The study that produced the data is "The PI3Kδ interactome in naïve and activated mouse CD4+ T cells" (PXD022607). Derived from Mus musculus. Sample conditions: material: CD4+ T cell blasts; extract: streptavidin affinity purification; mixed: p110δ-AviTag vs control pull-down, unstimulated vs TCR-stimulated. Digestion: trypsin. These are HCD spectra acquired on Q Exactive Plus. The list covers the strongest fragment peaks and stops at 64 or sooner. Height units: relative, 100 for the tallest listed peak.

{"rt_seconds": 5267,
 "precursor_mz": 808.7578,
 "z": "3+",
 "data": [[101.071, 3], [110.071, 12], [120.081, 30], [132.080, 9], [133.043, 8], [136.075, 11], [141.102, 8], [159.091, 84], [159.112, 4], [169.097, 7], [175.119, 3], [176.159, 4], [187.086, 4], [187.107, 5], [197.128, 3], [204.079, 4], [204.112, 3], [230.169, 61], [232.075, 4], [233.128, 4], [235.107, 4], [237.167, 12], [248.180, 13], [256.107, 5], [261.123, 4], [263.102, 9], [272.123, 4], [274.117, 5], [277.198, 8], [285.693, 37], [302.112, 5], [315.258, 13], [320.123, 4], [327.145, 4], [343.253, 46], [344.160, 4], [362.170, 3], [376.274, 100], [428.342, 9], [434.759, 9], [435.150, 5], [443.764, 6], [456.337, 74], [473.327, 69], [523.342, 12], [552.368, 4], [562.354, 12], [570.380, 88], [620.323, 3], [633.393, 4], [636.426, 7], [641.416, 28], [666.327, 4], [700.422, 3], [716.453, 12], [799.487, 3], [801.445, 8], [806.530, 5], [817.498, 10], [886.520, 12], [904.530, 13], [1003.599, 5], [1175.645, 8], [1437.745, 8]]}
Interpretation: (tmt)-LIPYTSVGDFDWC(cam)APPK(tmt)
Est. probability: 0.99
Modifications: a TMT 6/10/11-plex tag on the N-terminus, carbamidomethylation on C13 and a TMT 6/10/11-plex tag on K17 | Monoisotopic mass: 2423.2601 Da | Mass error: -3.5 ppm | Explained intensity: 86% | Cleavages seen: 13 of 16 | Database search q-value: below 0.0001 | Precursor neutral mass: 2423.252 Da | Order taken from the database: P3-Y4, G8-D9, F10-D11
Fragment annotation: y1 +K(tmt) (376.274); y2 +P (473.327); y2++ (237.167); y3 +P (570.380); y3++ (285.693); y4 +A (641.416); y5 +C(cam) (801.445); b1 +(tmt)-L (343.253); b2 +I (456.337); b4 +PY (716.453); b5 +T (817.498); b6 +S (904.530); b7 +V (1003.599); b9 +GD (1175.645); b11 +FD (1437.745); y3-H2O (552.368); b5-H2O (799.487); b6-H2O (886.520); a1 (315.258); a2 (428.342); int AP-CO (141.102); int SV-CO (159.112); int AP (169.097); int SV (187.107); int C(cam)A-CO (204.079); int C(cam)A (232.075); int PY-CO (233.128); int DF-CO (235.107); int PY (261.123); int DF (263.102); int VGD (272.123); int DW-CO (274.117); int DW (302.112); int GDF (320.123); int PYT-H2O (344.160); int PYT (362.170); int GDFD (435.150); immonium F (120.081); immonium C(cam) (133.043); immonium Y (136.075); immonium W (159.091); tag ion (230.169)